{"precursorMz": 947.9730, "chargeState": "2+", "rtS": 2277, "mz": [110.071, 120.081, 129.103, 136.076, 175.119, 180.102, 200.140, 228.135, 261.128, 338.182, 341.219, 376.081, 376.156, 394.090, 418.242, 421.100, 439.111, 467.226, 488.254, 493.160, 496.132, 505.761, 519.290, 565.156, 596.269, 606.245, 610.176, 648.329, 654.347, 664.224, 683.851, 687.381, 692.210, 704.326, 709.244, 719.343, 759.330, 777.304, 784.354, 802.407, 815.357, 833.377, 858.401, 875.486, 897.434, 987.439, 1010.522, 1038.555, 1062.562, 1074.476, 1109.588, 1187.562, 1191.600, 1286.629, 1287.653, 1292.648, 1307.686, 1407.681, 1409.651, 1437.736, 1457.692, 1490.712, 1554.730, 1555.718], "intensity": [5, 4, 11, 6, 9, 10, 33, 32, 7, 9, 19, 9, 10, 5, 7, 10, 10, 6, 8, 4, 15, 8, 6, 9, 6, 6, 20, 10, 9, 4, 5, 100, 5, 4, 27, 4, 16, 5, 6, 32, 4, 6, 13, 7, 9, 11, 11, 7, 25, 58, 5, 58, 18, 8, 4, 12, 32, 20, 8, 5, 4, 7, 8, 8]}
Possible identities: {"NILM(ox)DTELFDPATSGVR": "tentative, 50%", "NLLM(ox)DTELFDPATSGVR": "tentative, 50%"}
Mass alone cannot separate the I and L versions.
Marked peaks (best match):
120.081: imm. F
175.119: y1
200.140: a2
228.135: b2
261.128: internal-LM(ox)
341.219: b3
376.156: internal-LM(ox)D
418.242: y4
488.254: b4
493.160: internal-M(ox)DTE
519.290: y5
687.381: y7
704.326: b6
802.407: y8
815.357: b7-H2O
833.377: b7
1062.562: y10
1191.600: y11
1292.648: y12
1407.681: y13
1490.712: y14-CH4SO

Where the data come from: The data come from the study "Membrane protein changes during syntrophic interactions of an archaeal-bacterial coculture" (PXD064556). The study covers Nitratidesulfovibrio vulgaris str. Hildenborough and Methanococcus maripaludis S2. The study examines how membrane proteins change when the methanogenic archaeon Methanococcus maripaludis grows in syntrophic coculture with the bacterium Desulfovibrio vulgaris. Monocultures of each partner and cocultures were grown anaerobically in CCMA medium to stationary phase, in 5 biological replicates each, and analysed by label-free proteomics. Sample conditions: treatment: monoculture; material: whole cells; medium: CCMA medium, anaerobic, 37 °C; time: stationary phase. enzyme=trypsin. Acquired on Orbitrap Exploris 480 with HCD.